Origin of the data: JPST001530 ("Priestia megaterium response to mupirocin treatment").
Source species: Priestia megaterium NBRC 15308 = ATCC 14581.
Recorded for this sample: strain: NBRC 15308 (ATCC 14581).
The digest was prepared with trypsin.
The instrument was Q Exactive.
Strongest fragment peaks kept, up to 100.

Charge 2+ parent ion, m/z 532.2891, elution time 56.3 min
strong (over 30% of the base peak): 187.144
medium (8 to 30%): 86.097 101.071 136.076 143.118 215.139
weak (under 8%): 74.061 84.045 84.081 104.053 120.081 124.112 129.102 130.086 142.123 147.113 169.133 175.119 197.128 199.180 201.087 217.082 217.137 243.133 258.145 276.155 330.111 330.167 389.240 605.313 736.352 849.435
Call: TLIMSELEK
Match probability: 0.99
Precursor mass error: +0.5 ppm
Intensity explained: 79%
Bond coverage: 6 of 8
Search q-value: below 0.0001
Source protein: Uncharacterized protein (BG04_4181, A0A0B6AUB7)
Protein positions: 68-76
Stretches of unproven order: T1-L2, S5-E6
Peak identities:
a(2): 187.144
imm L/I: 86.097
b(2): 215.139
imm E-H2O: 84.045
imm K-NH3: 84.081
a(1): 74.061
y(5): 605.313
y(1)-H2O: 129.102
y(6): 736.352
y(1): 147.113
y(7): 849.435
y(3): 389.240
y(1)-NH3: 130.086
SE internal: 217.082
EL internal: 243.133
y(2)-H2O: 258.145
y(2): 276.155
SEL internal: 330.167
b(2)-H2O: 197.128
imm M: 104.053